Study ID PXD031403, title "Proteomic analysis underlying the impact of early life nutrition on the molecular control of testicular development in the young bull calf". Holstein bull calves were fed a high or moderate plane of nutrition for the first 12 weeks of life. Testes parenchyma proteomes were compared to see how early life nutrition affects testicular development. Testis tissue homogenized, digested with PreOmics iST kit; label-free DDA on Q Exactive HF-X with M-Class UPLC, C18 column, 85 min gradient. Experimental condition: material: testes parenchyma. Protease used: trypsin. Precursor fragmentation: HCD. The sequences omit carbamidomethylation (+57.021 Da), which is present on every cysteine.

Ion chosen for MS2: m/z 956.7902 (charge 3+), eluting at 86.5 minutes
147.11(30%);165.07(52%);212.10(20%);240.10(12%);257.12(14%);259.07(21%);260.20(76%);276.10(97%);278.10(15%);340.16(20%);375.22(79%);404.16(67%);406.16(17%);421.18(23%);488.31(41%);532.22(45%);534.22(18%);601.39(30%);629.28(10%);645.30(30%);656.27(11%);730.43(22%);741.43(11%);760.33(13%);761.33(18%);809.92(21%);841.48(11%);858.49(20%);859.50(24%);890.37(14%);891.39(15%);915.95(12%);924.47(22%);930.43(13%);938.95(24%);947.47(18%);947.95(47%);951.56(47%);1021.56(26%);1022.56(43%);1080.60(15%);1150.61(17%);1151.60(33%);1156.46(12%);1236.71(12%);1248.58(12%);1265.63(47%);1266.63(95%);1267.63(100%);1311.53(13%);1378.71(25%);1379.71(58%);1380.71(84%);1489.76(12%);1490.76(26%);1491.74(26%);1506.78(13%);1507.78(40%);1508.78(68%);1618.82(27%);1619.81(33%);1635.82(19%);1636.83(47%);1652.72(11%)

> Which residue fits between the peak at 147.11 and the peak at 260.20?
The separation is 113.09, consistent with leucine or isoleucine (L/I) at residue mass 113.08.

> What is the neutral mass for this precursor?
2867.349 Da = 3 × (m/z − 1.00728).

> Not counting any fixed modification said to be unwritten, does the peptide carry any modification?
No.

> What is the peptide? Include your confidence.
EMAEMRARMQQQLDEYQELLDIK
Conf.: 0.90
Not ruled out: none found

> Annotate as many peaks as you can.
147.11 -> y1, 260.20 -> y2, 375.22 -> y3, 488.31 -> y4, 601.39 -> y5, 730.43 -> y6, 858.49 -> y7, 1021.56 -> y8, 1150.61 -> y9, 1265.63 -> y10, 1378.71 -> y11, 1506.78 -> y12, 947.47 -> y15²⁺, 938.95 -> y15-NH3²⁺